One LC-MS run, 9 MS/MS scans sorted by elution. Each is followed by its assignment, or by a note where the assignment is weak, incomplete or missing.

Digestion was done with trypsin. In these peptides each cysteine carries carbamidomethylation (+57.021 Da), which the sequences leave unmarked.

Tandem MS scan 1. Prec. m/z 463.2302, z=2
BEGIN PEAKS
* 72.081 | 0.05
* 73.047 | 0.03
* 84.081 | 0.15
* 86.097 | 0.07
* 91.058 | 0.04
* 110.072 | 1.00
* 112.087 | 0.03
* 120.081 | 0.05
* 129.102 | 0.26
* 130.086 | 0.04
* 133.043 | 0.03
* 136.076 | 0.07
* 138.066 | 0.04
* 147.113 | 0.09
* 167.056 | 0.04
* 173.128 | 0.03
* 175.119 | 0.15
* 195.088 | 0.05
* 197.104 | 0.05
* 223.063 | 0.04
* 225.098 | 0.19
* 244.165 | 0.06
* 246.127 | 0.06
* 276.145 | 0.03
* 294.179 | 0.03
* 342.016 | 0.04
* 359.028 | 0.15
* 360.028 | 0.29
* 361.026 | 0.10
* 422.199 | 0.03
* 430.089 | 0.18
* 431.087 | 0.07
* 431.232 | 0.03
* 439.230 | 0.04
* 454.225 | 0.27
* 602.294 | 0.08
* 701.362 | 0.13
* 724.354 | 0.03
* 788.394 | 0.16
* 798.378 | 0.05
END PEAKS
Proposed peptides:
1. HSPWSSPK - 60%
Observed mass: 924.446 Da
Peaks accounted for: 84.081 imm. K-NH3, 110.072 imm. H, 129.102 y1-H2O+, 130.086 y1-NH3+, 147.113 y1+, 197.104 a2+, 225.098 b2+, 244.165 y2+, 454.225 parent-H2O++, 701.362 y6+, 788.394 y7+

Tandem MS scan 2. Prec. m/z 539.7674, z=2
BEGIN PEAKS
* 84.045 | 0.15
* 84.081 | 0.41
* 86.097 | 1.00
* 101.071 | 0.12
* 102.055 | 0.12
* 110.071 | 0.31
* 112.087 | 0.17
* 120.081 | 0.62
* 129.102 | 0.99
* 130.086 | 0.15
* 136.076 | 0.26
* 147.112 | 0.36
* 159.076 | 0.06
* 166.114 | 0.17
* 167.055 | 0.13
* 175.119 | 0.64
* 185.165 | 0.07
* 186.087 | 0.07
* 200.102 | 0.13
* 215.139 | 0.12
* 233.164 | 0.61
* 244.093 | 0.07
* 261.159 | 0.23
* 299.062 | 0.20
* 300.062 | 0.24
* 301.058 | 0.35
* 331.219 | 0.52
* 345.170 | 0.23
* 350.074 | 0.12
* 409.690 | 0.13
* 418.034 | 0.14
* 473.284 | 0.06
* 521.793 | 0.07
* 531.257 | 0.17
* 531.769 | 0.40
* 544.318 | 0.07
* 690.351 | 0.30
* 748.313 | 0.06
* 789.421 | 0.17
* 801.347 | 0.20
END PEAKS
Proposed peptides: not identified
Observed mass: 1077.520 Da

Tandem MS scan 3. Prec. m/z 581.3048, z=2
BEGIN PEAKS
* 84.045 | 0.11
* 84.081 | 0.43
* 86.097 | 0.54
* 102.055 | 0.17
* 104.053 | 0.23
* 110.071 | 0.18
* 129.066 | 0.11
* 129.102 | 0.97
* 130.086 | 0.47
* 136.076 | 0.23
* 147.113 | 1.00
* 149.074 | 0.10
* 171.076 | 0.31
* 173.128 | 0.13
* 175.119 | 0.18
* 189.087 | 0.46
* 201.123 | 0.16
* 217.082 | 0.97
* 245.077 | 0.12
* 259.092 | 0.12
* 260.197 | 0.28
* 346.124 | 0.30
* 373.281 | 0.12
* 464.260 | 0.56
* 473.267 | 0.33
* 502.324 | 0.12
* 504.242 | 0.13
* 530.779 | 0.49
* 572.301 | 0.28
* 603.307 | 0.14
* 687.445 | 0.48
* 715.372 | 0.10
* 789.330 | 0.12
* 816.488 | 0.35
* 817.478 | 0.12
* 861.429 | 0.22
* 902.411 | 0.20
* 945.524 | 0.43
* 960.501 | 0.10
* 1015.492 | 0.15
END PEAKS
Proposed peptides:
1. ESENISELLK - 75%
Observed mass: 1160.595 Da
Peaks accounted for: 84.045 imm. E-H2O, 84.081 imm. K-NH3, 86.097 imm. L/I, 102.055 a1+, 129.102 y1-H2O+, 130.086 y1-NH3+, 147.113 y1+, 173.128 int IS-CO, 189.087 a2+, 201.123 int IS, 217.082 b2+, 260.197 y2+, 346.124 b3+, 373.281 y3+, 464.260 y8-H2O++, 473.267 y8++, 502.324 y4+, 572.301 parent-H2O++, 789.330 b7+, 816.488 y7+, 902.411 b8+, 945.524 y8+, 1015.492 b9+

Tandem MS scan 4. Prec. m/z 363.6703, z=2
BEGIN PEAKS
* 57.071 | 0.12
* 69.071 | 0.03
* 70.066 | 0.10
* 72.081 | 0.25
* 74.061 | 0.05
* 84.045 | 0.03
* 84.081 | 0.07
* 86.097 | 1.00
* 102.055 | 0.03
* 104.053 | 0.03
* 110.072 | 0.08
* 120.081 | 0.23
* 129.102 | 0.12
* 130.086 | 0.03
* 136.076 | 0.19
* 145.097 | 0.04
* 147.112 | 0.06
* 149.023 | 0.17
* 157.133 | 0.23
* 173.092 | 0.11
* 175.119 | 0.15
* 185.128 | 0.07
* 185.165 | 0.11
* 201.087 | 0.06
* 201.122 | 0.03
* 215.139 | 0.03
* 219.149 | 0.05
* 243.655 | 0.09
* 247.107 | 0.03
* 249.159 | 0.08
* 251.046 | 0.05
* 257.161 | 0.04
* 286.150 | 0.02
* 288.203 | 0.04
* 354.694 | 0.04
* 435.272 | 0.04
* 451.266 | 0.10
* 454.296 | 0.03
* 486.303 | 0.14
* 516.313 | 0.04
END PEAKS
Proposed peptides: no peptide assigned
Observed mass: 725.326 Da

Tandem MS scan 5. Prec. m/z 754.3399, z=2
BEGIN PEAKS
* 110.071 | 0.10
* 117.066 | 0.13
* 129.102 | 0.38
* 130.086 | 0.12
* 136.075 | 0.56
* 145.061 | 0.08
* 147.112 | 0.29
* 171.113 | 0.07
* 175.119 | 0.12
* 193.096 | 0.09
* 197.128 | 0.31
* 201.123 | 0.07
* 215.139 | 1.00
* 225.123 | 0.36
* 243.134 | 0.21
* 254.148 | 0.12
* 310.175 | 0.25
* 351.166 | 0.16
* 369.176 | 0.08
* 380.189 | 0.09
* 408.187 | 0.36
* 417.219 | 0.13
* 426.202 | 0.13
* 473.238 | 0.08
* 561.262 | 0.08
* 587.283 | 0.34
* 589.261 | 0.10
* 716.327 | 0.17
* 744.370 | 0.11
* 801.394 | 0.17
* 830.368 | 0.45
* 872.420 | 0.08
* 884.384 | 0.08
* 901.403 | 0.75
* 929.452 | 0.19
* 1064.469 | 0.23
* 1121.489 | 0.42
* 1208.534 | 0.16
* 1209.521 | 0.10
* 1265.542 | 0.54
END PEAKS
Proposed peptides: unassigned
Observed mass: 1506.665 Da

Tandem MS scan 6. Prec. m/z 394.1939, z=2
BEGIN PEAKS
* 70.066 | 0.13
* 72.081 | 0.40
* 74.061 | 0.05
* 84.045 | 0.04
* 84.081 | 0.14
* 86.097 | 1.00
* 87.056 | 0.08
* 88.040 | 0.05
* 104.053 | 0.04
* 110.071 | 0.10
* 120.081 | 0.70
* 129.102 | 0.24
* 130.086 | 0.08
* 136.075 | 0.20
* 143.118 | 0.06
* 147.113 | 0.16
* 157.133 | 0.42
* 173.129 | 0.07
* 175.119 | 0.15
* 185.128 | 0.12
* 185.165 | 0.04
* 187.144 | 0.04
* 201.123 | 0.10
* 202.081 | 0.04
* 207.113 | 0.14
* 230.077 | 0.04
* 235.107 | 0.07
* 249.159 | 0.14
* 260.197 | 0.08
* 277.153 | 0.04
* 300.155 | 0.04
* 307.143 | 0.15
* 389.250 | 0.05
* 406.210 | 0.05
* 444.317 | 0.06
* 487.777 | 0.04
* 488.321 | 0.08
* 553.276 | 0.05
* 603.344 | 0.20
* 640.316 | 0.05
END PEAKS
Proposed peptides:
1. FSFMAGK - 75%
Observed mass: 786.373 Da
Peaks accounted for: 84.081 imm. K-NH3, 104.053 imm. M, 120.081 imm. F, 129.102 y1-H2O+, 130.086 y1-NH3+, 147.113 y1+, 207.113 a2+, 235.107 b2+, 406.210 y4+, 553.276 y5+, 640.316 y6+

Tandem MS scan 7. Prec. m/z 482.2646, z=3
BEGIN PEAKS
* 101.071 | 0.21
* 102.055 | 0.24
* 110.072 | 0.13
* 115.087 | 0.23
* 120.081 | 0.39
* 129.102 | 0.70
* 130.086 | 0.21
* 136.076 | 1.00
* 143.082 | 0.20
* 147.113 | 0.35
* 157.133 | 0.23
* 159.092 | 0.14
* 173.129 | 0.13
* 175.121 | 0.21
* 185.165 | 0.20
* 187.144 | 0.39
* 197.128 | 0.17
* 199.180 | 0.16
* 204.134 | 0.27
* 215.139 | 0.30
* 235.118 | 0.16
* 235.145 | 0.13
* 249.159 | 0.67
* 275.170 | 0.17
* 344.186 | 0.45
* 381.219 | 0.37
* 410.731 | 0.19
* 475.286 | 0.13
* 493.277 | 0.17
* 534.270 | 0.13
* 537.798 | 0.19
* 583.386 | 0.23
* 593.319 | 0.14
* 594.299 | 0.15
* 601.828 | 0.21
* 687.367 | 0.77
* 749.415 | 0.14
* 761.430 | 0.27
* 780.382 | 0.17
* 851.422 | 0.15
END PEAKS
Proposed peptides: no confident match
Observed mass: 1443.772 Da

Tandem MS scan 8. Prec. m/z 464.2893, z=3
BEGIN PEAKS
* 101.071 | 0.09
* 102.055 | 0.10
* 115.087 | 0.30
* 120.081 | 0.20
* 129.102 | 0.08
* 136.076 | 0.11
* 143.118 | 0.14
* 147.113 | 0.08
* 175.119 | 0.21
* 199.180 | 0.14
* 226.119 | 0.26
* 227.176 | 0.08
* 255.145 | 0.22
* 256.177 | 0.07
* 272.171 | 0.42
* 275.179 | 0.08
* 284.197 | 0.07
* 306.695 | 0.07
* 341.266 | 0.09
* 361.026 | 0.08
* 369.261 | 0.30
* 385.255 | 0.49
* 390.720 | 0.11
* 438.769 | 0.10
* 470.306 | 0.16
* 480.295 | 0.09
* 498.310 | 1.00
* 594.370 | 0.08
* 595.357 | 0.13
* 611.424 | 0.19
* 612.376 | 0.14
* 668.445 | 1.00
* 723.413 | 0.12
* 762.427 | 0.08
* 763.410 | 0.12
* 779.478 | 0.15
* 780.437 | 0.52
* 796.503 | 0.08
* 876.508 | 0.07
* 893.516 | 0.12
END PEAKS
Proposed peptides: unidentified
Observed mass: 1389.846 Da

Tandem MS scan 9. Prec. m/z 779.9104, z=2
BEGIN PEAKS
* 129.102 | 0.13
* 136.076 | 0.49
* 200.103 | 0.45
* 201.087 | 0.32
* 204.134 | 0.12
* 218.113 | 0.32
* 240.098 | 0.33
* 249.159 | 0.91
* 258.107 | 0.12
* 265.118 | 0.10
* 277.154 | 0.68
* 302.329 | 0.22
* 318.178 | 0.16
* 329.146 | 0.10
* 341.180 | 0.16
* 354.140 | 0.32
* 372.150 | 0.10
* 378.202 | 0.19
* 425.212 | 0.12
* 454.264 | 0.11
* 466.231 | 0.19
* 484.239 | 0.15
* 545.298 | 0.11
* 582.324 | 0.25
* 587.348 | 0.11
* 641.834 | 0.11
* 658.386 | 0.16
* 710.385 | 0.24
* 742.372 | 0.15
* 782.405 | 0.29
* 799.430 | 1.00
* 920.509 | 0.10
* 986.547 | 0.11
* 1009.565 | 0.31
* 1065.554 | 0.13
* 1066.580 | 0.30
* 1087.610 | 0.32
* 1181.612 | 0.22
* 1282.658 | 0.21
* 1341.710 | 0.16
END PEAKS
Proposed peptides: no peptide assigned
Observed mass: 1557.806 Da